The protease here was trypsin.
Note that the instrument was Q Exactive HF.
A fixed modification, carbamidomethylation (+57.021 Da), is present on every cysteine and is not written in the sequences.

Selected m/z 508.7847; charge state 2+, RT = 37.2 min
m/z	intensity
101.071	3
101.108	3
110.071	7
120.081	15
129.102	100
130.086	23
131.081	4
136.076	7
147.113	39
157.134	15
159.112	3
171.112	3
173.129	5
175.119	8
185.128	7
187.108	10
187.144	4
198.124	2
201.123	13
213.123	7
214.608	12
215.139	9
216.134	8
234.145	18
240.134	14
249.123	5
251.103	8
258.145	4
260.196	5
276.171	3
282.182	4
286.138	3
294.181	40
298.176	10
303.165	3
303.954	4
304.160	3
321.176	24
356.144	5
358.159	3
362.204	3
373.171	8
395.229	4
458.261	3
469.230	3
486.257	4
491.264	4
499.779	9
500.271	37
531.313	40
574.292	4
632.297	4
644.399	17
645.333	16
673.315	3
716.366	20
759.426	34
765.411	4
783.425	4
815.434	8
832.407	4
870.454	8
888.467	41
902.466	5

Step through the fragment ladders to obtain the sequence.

With a charge of 2+, the precursor at m/z 508.7847 amounts to 1015.555 Da as a neutral molecule.

y series (read from the C-terminus; start 19.018, water plus a proton):
y1 147.113: +128.095 = K
y2 234.145: +87.032 = S
y3 321.176: +87.031 = S
y5 531.313: +210.137 = a gap that may be L/I + P (this step gives no order)
y6 644.399: +113.086 = L/I
y7 759.426: +115.027 = D
y8 888.467: +129.041 = E
Subtracting the last y ion from MH+: 128.10 = K

Reading from the N-terminal end, the b series starts at a proton (1.007):
b2 258.145: +257.138 = a gap that may be E + K, or R + T (this step gives no order)
b3 373.171: +115.026 = D
b4 486.257: +113.086 = L/I
b ion 783.425: +297.168 = a stretch that the mass alone does not identify
b ion 870.454: +87.029 = S
(MH+ - H2O) less the final b ion: 128.10 = K

From these steps alone: KEDL(210.137 Da)SSK. L is written for L/I.

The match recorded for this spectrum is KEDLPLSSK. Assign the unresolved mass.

The gap of 210.137 is PL, calculated 210.137.
Its calculated mass is 1015.555 Da, and the precursor gives 1015.555.

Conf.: confident, 99%
Explained peaks:
129.102 → y1-H2O
888.467 → y8
531.313 → y5
147.113 → y1
500.271 → precursor-NH3++
759.426 → y7
321.176 → y3
130.086 → y1-NH3
234.145 → y2
644.399 → y6
240.134 → b2-H2O
201.123 → internal-LS
298.176 → internal-PLS
499.779 → precursor-H2O++
373.171 → b3
216.134 → y2-H2O
870.454 → b8
173.129 → internal-LS-CO
356.144 → b3-NH3
765.411 → b7-H2O
486.257 → b4
258.145 → b2
783.425 → b7
101.108 → a1
458.261 → a4
469.230 → b4-NH3
303.165 → y3-H2O
358.159 → internal-EDL